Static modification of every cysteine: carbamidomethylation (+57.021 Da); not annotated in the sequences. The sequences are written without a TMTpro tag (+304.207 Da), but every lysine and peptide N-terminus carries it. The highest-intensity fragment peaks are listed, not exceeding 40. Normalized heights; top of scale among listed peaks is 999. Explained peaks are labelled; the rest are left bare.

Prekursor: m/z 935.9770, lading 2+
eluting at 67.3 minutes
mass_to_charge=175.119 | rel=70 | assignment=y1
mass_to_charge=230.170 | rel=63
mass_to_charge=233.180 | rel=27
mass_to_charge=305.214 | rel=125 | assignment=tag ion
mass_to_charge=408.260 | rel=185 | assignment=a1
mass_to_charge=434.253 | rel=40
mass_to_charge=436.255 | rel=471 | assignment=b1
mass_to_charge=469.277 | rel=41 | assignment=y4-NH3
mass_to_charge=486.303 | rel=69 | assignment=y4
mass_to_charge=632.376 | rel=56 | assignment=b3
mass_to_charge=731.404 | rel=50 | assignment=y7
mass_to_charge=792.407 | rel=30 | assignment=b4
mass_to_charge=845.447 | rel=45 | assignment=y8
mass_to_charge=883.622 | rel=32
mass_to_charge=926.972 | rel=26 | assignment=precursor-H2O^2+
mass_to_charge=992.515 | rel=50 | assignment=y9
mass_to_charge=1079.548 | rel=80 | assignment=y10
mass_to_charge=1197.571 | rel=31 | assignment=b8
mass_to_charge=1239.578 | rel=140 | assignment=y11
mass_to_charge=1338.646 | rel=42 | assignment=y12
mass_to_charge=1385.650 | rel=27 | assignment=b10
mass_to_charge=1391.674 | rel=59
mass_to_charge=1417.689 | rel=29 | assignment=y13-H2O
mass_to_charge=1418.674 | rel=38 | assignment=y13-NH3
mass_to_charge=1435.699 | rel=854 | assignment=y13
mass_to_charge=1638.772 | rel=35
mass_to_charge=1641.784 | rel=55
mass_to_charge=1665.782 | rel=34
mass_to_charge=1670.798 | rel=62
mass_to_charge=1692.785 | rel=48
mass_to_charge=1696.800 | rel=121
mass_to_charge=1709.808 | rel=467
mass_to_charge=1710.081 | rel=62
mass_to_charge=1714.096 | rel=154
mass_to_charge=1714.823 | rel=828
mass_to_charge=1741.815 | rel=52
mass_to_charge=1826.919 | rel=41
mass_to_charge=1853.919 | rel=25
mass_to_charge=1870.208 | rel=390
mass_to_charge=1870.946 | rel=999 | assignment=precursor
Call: MPVCSFNGSTPITR
Posterior probability: 99%
Bonds covered: 10 of 13
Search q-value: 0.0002
Source protein: Reticulon-3 (Rtn3, Q6RJR6)
Species: Rattus norvegicus
Precursor neutral mass: 1869.939 Da

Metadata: The sample was obtained from Rattus norvegicus. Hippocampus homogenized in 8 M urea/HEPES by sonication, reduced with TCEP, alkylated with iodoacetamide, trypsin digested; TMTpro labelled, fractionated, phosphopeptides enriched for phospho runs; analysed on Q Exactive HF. Protease for the digest: trypsin. The instrument was Q Exactive HF.